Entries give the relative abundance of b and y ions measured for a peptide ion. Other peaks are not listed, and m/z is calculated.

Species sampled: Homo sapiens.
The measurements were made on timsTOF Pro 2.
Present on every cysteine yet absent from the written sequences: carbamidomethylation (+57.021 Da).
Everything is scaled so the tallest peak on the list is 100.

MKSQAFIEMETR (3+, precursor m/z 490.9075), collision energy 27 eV
276.167(55) <y2>
347.175(12) <b3>
405.209(40) <y3>
536.250(31) <y4>
546.270(35) <b5>
665.292(100) <y5>
670.337(17) <y11++>
693.339(29) <b6>
778.376(39) <y6>
806.423(12) <b7>
925.445(15) <y7>
1066.506(6) <b9>
1195.549(13) <b10>

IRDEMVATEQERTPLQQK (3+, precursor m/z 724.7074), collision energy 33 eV
385.219(14) <b3>
435.761(100) <y7++>
514.262(58) <b4>
564.312(32) <y9++>
645.302(67) <b5>
729.854(67) <b12++>
744.371(14) <b6>
780.378(36) <b13++>
815.408(15) <b7>
885.446(15) <b15++>
949.475(57) <b16++>
1013.505(29) <b17++>
1302.599(15) <b11>

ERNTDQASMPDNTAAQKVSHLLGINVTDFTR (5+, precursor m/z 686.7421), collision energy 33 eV
212.121(66) <y3++>
372.667(52) <b6++>
400.194(13) <b3>
408.186(62) <b7++>
423.235(35) <y3>
451.702(90) <b8++>
501.242(83) <b4>
538.262(28) <y4>
616.269(100) <b5>
639.310(34) <y5>
693.380(65) <y12++>
738.378(11) <y6>
744.327(50) <b6>
815.364(12) <b7>
850.478(26) <y15++>
852.421(21) <y7>
902.396(41) <b8>
914.507(11) <y16++>
965.505(23) <y8>
985.545(27) <y18++>
1022.527(53) <y9>
1033.437(21) <b9>
1093.090(24) <y20++>
1135.611(28) <y10>
1148.043(83) <b21++>
1150.603(49) <y21++>
1199.130(12) <y22++>
1248.695(11) <y11>

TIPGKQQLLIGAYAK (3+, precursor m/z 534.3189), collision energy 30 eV
218.150(13) <y2>
313.187(95) <b6++>
377.216(13) <b7++>
381.213(34) <y3>
424.766(100) <y8++>
452.250(31) <y4>
490.300(65) <b9++>
509.272(64) <y5>
552.824(36) <y10++>
616.872(47) <y11++>
622.356(52) <y6>
693.909(31) <y13++>
735.440(43) <y7>
848.524(16) <y8>
976.583(68) <y9>
979.594(16) <b9>
1104.641(14) <y10>

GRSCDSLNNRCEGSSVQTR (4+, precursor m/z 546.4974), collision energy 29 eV
404.225(54) <y3>
503.294(24) <y4>
576.219(22) <b5>
590.326(100) <y5>
663.252(48) <b6>
677.358(96) <y6>
704.323(67) <y12++>
840.844(48) <b15++>
1023.452(85) <y9>

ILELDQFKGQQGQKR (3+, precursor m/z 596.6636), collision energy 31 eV
216.140(28) <y3++>
356.218(38) <b3>
401.220(46) <y7++>
465.267(27) <y8++>
488.294(64) <y4>
538.802(61) <y9++>
586.819(14) <b10++>
602.831(55) <y10++>
616.353(72) <y5>
660.344(46) <y11++>
716.886(57) <y12++>
743.388(42) <b13++>
744.411(46) <y6>
781.408(100) <y13++>
801.433(75) <y7>
837.950(44) <y14++>
929.528(7) <y8>
987.551(7) <b8>
1044.572(15) <b9>
1076.596(40) <y9>
1204.655(14) <y10>
1319.682(14) <y11>

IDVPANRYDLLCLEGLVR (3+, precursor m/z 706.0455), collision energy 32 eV
229.118(19) <b2>
328.187(53) <b3>
387.271(4) <y3>
423.729(38) <y7++>
444.293(29) <y4>
480.271(13) <y8++>
496.277(4) <b5>
522.759(29) <b9++>
536.813(19) <y9++>
573.336(26) <y5>
579.301(9) <b10++>
635.843(22) <b11++>
686.420(57) <y6>
715.858(9) <b12++>
810.930(4) <y13++>
846.448(18) <y14++>
846.450(68) <y7>
894.975(100) <y15++>
929.484(13) <b8>
944.509(29) <y16++>
959.534(12) <y8>
1002.023(20) <y17++>
1044.511(11) <b9>
1157.595(19) <b10>
1187.645(9) <y10>
1270.679(7) <b11>
1430.710(20) <b12>

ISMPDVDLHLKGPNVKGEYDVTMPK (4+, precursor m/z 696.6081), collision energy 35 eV
244.166(39) <y2>
476.254(16) <y4>
544.244(49) <b5>
575.322(19) <y5>
584.289(100) <y10++>
831.930(19) <y15++>
853.412(31) <y7>
957.001(70) <y17++>
1039.476(85) <y9>
1071.057(85) <y19++>
1105.052(70) <b20++>
1266.640(16) <y11>
1534.757(76) <y14>

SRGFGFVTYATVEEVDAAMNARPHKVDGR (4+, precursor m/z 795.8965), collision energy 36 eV
232.140(10) <y2>
356.198(8) <y6++>
426.722(8) <b8++>
505.252(60) <b5>
508.253(43) <b9++>
543.772(81) <b10++>
574.331(42) <y5>
575.315(61) <y10++>
594.296(50) <b11++>
640.836(63) <y11++>
643.830(33) <b12++>
652.320(34) <b6>
676.354(69) <y12++>
708.351(23) <b13++>
711.873(21) <y13++>
751.389(10) <b7>
769.386(100) <y14++>
808.442(9) <y7>
818.920(10) <y15++>
852.436(41) <b8>
883.442(52) <y16++>
947.963(49) <y17++>
997.497(56) <y18++>
1015.500(28) <b9>
1048.021(28) <y19++>
1083.540(27) <y20++>
1086.537(27) <b10>
1165.071(31) <y21++>
1187.584(37) <b11>
1215.595(9) <y22++>
1286.653(21) <b12>
1415.695(9) <b13>
1417.706(18) <b26++>

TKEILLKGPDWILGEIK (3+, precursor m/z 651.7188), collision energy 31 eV
472.277(65) <b4>
559.345(38) <y5>
628.356(65) <y11++>
698.445(22) <b6>
797.982(45) <y14++>
858.508(44) <y7>
862.503(18) <y15++>
883.561(75) <b8>
1070.588(100) <y9>
1127.609(42) <y10>
1255.704(82) <y11>
1368.789(20) <y12>

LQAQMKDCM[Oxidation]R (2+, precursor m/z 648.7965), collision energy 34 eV
313.187(55) <b3>
441.246(42) <b4>
482.185(53) <y3>
572.286(86) <b5>
597.212(27) <y4>
725.307(100) <y5>
856.347(15) <y6>
1055.443(52) <y8>

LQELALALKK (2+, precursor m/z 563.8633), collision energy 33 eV
242.150(38) <b2>
275.208(69) <y2>
371.193(100) <b3>
388.292(25) <y3>
459.329(57) <y4>
555.314(24) <b5>
572.413(75) <y5>
643.450(58) <y6>
739.435(12) <b7>
756.534(65) <y7>
885.577(81) <y8>
1013.635(32) <y9>

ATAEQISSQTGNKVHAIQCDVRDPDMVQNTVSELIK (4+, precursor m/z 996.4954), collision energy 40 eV
373.172(53) <b4>
373.281(47) <y3>
501.230(64) <b5>
502.324(20) <y4>
614.314(36) <b6>
658.826(89) <b13++>
776.889(47) <b15++>
812.408(96) <b16++>
903.515(84) <y8>
916.437(20) <b9>
922.483(100) <y16++>
979.996(75) <y17++>
1060.012(47) <y18++>
1070.508(20) <b20++>
1180.583(44) <y20++>
1255.606(82) <b23++>

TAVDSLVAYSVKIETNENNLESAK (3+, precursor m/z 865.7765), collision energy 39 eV
272.160(43) <b3>
305.182(28) <y3>
387.187(7) <b4>
388.201(32) <y7++>
434.225(22) <y4>
452.722(42) <y8++>
547.309(16) <y5>
560.267(16) <y10++>
587.304(17) <b6>
661.352(25) <y6>
674.380(8) <b13++>
681.331(18) <y12++>
686.372(17) <b7>
745.378(20) <y13++>
757.409(7) <b8>
775.394(21) <y7>
794.912(55) <y14++>
838.428(41) <y15++>
904.437(23) <y8>
919.960(49) <y16++>
920.472(55) <b9>
955.479(49) <y17++>
1005.013(60) <y18++>
1007.504(7) <b10>
1018.480(32) <y9>
1061.555(8) <y19++>
1081.552(34) <b20++>
1105.071(31) <y20++>
1106.573(16) <b11>
1119.528(25) <y10>
1162.584(100) <y21++>
1212.119(34) <y22++>
1247.637(18) <y23++>
1248.570(19) <y11>
1347.752(7) <b13>
1361.654(24) <y12>
1489.749(7) <y13>